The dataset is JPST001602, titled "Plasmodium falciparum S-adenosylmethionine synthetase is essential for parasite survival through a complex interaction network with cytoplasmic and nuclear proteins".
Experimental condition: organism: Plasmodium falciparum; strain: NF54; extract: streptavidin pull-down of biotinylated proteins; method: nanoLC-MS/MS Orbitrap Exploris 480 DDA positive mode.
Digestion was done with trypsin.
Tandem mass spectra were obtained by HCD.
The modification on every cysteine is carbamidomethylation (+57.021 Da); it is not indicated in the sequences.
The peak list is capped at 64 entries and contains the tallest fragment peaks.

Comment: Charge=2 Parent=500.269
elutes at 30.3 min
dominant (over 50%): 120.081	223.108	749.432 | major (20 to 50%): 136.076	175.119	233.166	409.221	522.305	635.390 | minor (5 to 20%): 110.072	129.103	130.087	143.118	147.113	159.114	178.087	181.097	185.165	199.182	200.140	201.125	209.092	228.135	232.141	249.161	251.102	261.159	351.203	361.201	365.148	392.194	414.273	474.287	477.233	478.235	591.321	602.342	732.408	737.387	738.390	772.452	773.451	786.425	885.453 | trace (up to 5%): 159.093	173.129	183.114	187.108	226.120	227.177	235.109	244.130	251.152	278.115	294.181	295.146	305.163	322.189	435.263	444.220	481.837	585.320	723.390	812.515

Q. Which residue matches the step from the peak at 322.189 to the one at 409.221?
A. That is a gap of 87.032, so it matches serine (S) (residue mass 87.032).

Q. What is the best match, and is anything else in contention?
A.
* SYNIISFR (confidence 99%)

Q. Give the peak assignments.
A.
* 223.108 = a2
* 749.432 = y6
* 120.081 = imm(F)
* 522.305 = y4
* 136.076 = imm(Y)
* 409.221 = y3
* 175.119 = y1
* 635.390 = y5
* 251.102 = b2
* 200.140 = internal-NI-CO
* 365.148 = b3
* 199.182 = internal-II-CO
* 732.408 = y6-NH3
* 228.135 = internal-NI
* 201.125 = internal-IS
* 478.235 = b4
* 591.321 = b5
* 392.194 = y3-NH3
* 322.189 = y2
* 183.114 = internal-IS-H2O
* 278.115 = internal-YN
* 305.163 = y2-NH3
* 173.129 = internal-IS-CO
* 235.109 = internal-SF
* 227.177 = internal-II

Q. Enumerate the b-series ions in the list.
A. b2, b3, b4 and b5.

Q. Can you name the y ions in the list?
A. y1, y2, y3, y4, y5 and y6.